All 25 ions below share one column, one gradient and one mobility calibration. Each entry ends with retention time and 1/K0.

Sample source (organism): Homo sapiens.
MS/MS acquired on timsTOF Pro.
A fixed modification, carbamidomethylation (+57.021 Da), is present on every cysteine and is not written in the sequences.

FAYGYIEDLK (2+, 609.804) RT 62.6 min; 1/K0 = 0.950
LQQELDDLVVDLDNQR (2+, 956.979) RT 78.9 min; 1/K0 = 1.149
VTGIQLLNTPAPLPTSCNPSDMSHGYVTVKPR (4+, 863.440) RT 71.9 min; 1/K0 = 1.085
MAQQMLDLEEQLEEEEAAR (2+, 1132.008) RT 78.4 min; 1/K0 = 1.218
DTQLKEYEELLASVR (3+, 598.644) RT 79.5 min; 1/K0 = 0.864
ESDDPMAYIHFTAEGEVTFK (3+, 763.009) RT 81.0 min; 1/K0 = 0.924
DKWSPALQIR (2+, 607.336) RT 47.5 min; 1/K0 = 0.927
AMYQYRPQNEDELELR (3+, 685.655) RT 49.3 min; 1/K0 = 0.895
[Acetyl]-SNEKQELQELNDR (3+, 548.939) RT 35.4 min; 1/K0 = 0.811
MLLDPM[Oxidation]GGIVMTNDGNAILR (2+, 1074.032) RT 82.3 min; 1/K0 = 1.227
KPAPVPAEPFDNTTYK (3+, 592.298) RT 42.9 min; 1/K0 = 0.778
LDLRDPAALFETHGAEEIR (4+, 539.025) RT 71.7 min; 1/K0 = 0.832
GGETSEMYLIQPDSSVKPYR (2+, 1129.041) RT 56.8 min; 1/K0 = 1.264
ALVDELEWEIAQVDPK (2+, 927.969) RT 99.0 min; 1/K0 = 1.136
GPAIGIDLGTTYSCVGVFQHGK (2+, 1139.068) RT 73.4 min; 1/K0 = 1.344
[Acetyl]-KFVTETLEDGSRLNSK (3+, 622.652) RT 67.2 min; 1/K0 = 0.849
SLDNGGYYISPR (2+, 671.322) RT 44.9 min; 1/K0 = 0.974
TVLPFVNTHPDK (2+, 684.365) RT 48.4 min; 1/K0 = 0.996
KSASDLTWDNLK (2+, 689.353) RT 43.1 min; 1/K0 = 0.981
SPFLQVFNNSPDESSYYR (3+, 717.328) RT 74.2 min; 1/K0 = 0.873
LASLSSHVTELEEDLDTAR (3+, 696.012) RT 68.5 min; 1/K0 = 0.957
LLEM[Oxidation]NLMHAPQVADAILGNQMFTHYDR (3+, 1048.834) RT 87.7 min; 1/K0 = 1.245
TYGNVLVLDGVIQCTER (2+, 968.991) RT 76.9 min; 1/K0 = 1.151
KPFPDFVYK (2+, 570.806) RT 48.9 min; 1/K0 = 0.906
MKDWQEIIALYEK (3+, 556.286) RT 75.7 min; 1/K0 = 0.820